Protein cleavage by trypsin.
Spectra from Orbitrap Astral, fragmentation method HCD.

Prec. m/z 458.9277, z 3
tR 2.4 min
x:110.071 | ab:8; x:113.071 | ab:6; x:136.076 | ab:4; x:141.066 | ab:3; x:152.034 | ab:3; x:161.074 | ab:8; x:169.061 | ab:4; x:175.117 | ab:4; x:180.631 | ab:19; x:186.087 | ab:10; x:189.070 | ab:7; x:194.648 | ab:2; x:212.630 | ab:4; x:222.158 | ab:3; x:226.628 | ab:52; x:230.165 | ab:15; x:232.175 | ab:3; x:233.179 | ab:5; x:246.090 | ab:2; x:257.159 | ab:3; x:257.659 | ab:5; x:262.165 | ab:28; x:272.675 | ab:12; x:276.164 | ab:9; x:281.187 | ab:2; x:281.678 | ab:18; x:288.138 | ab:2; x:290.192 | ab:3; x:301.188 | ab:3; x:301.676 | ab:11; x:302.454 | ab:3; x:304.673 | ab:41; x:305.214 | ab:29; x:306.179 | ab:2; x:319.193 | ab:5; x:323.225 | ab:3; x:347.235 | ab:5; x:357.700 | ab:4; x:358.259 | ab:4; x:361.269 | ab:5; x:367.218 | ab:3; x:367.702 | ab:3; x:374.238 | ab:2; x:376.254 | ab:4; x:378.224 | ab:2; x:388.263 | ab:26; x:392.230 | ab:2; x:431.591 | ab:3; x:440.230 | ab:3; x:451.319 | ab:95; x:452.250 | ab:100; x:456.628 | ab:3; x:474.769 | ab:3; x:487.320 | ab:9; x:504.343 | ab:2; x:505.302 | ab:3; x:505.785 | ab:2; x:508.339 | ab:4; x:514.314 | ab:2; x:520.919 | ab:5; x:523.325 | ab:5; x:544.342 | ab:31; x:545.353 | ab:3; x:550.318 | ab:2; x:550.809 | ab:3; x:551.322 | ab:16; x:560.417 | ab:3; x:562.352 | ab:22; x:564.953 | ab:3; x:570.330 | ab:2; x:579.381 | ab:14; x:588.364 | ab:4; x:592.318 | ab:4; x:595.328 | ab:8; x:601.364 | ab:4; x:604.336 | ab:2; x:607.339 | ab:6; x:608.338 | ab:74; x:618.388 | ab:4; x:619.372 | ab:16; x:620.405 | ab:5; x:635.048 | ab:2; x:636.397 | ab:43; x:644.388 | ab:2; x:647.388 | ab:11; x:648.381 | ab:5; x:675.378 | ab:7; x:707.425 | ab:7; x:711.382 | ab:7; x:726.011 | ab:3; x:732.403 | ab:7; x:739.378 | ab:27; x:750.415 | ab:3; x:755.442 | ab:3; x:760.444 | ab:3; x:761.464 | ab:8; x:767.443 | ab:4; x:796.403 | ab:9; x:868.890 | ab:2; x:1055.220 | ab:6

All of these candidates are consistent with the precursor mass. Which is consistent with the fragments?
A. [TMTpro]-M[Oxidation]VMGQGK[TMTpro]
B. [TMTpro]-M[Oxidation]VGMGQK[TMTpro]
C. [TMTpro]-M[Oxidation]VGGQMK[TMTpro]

B = [TMTpro]-M[Oxidation]VGMGQK[TMTpro].

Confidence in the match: near certain
Ions assigned:
161.074 → GM-CO internal
186.087 → GQ internal
189.070 → GM internal
246.090 → GMG internal
281.678 → y2-NH3++
288.138 → VGM internal
290.192 → y2++
305.214 → intact tag
451.319 → y1
452.250 → b1
487.320 → b2-CH4SO
523.325 → a2
544.342 → b3-CH4SO
551.322 → b2
562.352 → y2-NH3
579.381 → y2
608.338 → b3
618.388 → y3-H2O
619.372 → y3-NH3
636.397 → y3
675.378 → b4-CH4SO
711.382 → a4
732.403 → b5-CH4SO
739.378 → b4
750.415 → y4-NH3
767.443 → y4
796.403 → b5